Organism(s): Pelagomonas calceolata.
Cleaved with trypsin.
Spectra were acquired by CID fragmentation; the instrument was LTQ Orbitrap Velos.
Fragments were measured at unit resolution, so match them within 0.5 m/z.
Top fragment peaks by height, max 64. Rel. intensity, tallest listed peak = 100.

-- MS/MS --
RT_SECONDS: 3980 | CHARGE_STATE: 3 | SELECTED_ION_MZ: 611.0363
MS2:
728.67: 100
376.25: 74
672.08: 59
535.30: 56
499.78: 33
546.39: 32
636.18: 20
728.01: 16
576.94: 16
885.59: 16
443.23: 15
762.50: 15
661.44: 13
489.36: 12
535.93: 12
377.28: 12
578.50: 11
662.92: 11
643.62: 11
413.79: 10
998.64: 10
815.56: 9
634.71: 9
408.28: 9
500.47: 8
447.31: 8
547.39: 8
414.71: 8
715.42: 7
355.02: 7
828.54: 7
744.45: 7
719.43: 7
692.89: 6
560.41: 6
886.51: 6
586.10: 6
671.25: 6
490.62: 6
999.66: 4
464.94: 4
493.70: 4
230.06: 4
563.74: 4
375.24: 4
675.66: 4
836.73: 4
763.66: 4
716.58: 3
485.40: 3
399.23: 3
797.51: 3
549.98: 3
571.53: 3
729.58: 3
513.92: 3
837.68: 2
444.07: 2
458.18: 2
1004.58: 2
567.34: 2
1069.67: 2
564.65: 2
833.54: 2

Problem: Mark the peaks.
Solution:
mz,ion
376.25,y_1
489.36,y_2
546.39,y_3
661.44,y_4
762.50,y_5
833.54,y_6
485.40,b_3
715.42,b_5
828.54,b_6
885.59,b_7
443.23,b_7^2+
998.64,b_8
499.78,b_8^2+
1069.67,b_9
535.30,b_9^2+
643.62,b_11^2+
672.08,b_12^2+
728.67,b_13^2+
744.45,y_5-H2O
815.56,y_6-H2O
576.94,b_10-H2O^2+
662.92,b_12-H2O^2+
719.43,b_13-H2O^2+
377.28,y_1 isotope
547.39,y_3 isotope
716.58,b_5 isotope
763.66,y_5 isotope
886.51,b_7 isotope
999.66,b_8 isotope

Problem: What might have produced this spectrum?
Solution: (+229.16)-AALTELGLATDGLK(+229.16) (99%)